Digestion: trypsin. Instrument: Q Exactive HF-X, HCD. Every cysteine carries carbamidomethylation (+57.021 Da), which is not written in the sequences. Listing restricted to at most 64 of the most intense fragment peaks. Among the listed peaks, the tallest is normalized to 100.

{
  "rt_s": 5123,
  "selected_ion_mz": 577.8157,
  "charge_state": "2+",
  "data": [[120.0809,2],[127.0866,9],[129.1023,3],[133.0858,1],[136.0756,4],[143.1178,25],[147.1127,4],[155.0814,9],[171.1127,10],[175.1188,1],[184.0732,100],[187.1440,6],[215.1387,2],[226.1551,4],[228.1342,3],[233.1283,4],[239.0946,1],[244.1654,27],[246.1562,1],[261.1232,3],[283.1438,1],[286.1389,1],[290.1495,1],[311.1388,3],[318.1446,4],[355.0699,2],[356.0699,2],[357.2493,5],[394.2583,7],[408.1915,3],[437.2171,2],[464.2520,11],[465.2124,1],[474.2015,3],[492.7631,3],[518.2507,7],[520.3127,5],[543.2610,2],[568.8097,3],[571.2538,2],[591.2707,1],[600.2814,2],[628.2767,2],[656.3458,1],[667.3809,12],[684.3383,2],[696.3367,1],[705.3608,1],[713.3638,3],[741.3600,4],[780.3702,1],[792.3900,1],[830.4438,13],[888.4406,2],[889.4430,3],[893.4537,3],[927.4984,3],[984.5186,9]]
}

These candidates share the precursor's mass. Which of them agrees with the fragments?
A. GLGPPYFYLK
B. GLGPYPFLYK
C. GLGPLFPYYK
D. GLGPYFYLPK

GLGPYFYLPK (D). The b and y ions that match come to 8 for A, 9 for B, 8 for C and 12 for D.

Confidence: 0.99
Assigned peaks:
- imm(F), 120.0809
- internal GP-CO, 127.0866
- y1-H2O, 129.1023
- imm(Y), 136.0756
- a2, 143.1178
- y1, 147.1127
- internal GP, 155.0814
- b2, 171.1127
- y2-H2O, 226.1551
- b3, 228.1342
- internal PY-CO, 233.1283
- y2, 244.1654
- internal PY, 261.1232
- internal YF-CO, 283.1438
- internal YF, 311.1388
- internal GPY, 318.1446
- y3, 357.2493
- internal PYF, 408.1915
- y7++, 464.2520
- internal GPYF, 465.2124
- internal YFY, 474.2015
- y8++, 492.7631
- y4, 520.3127
- parent-H2O++, 568.8097
- internal PYFY, 571.2538
- y5, 667.3809
- internal PYFYL, 684.3383
- b7-H2O, 780.3702
- y6, 830.4438
- b8-H2O, 893.4537
- y7, 927.4984
- y8, 984.5186